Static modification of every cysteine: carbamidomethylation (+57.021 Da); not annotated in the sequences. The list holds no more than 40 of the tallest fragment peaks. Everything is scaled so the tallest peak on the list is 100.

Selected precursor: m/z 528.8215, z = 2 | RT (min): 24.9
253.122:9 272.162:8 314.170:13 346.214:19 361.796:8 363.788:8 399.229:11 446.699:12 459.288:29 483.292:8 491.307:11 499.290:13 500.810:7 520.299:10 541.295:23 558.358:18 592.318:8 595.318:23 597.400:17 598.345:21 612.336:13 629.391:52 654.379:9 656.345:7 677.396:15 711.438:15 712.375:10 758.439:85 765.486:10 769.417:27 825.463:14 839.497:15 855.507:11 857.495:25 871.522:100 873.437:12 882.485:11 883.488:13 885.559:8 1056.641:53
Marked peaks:
- y3 +QAK, 346.214
- y4 +L, 459.288
- y5 +V, 558.358
- y6 +A, 629.391
- y7 +E, 758.439
- y8 +L, 871.522
- b5, 499.290
- b6 +V, 598.345
- b7 +L, 711.438
- b8 +Q, 839.497
- y9-H2O^2+, 491.307
- p, 1056.641
- internal LEA, 314.170
Peptide call: GKLEAVLQAK, probability 0.99
Error: -5.2 ppm | Intensity explained: 57% | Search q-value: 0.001 | Peptide ends: one end was not made by the enzyme

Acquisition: Protease for the digest: trypsin. Note that the instrument was timsTOF Pro.